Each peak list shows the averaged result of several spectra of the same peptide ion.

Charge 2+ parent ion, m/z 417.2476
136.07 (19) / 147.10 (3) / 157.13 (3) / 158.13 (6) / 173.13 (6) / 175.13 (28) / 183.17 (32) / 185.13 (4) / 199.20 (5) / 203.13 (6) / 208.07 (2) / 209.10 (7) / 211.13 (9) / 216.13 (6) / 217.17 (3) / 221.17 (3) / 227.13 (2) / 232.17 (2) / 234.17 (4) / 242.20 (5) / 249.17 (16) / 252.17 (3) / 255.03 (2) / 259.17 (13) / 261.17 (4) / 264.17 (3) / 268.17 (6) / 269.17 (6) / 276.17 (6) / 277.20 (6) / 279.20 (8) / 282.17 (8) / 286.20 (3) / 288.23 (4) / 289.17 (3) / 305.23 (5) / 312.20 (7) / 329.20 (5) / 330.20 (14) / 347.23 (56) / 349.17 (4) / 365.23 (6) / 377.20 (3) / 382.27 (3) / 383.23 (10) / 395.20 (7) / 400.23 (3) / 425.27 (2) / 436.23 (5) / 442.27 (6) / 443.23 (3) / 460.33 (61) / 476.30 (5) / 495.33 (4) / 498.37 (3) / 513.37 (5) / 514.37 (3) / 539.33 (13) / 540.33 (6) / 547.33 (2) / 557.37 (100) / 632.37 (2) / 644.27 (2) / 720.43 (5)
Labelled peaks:
- 175.13: y1
- 276.17: y2
- 347.23: y3
- 460.33: y4
- 557.37: y5
- 279.20: y5^2
- 720.43: y6
- 277.20: b2
- 157.13: y1-H2O
- 158.13: y1-NH3
- 329.20: y3-H2O
- 330.20: y3-NH3
- 442.27: y4-H2O
- 539.33: y5-H2O
- 249.17: a2
- 259.17: b2-H2O or y2-NH3
- 136.07: immonium Y
Best candidate: LYPIATR
Probability: 0.99
Formula: C39H64N10O10 | Explained intensity: 61% | Bond coverage: 6 of 6 | Source protein: Cytochrome P450 3A18 (Cyp3a18, Q64581) | Species: Rattus norvegicus | Stretches of unproven order: none

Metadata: The origin of the sample is Rattus norvegicus. The data were collected using CID fragmentation. Low-resolution MS/MS; allow 0.5 m/z on fragment masses.